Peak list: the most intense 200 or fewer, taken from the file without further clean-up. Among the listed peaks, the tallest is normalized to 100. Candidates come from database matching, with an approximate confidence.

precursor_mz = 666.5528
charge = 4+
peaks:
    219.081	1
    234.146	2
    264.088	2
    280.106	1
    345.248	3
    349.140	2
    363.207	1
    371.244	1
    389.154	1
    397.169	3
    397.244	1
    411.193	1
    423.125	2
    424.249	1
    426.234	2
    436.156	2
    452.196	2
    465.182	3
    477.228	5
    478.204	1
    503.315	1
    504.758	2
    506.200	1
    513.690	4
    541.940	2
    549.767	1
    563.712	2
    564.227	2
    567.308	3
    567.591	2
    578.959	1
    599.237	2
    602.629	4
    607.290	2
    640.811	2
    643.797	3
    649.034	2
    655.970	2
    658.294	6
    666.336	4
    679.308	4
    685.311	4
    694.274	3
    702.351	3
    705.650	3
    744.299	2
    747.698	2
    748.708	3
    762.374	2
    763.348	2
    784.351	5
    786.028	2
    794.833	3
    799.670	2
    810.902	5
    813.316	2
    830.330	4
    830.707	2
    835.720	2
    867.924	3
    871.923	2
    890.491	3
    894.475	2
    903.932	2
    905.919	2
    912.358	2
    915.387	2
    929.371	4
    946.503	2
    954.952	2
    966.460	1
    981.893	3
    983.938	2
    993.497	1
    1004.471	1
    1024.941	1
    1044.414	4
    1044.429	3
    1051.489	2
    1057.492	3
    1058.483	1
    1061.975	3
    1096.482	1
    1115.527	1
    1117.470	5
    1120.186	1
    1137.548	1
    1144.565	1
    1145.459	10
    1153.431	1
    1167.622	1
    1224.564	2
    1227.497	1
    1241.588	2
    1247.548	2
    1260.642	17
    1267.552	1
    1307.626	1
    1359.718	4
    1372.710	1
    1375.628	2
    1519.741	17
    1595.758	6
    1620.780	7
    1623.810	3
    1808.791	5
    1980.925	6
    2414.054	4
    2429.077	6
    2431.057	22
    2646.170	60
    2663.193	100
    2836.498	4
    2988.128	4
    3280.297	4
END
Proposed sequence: C(cam)FDKFC(cam)ANTC(cam)VEC(cam)RKPIGADSK (secure, 99%)
Mods: carbamidomethylation on C1, carbamidomethylation on C6, carbamidomethylation on C10 and carbamidomethylation on C13 | Theoretical neutral mass: 2662.1760 Da | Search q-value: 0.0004 | Source protein: Four and a half LIM domains protein 1 (FHL1, Q13642) | Protein positions: 31-52 | Taxon: Homo sapiens | Precursor neutral mass: 2662.182 Da | Order taken from the database: C1-F2, K4-F5, E12-I17, G18-D20, S21-K22
Fragment annotation:
234.146 → y2
477.228 → y5
1260.642 → y11
1359.718 → y12
1519.741 → y13
1620.780 → y14
810.902 → y14^2
867.924 → y15^2
578.959 → y15^3
602.629 → y16^3
655.970 → y17^3
747.698 → y19^3
786.028 → y20^3
929.371 → b7
465.182 → b7^2
912.358 → b7-NH3
513.690 → b8-NH3^2
564.227 → b9-NH3^2
2663.193 → precursor

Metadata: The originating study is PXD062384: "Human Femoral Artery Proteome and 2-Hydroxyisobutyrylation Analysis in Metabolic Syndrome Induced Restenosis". The sample was prepared from Homo sapiens. Digestion: trypsin. MS used: timsTOF Pro. Fragment m/z values are singly charged equivalents where a charge could be assigned, and as recorded otherwise.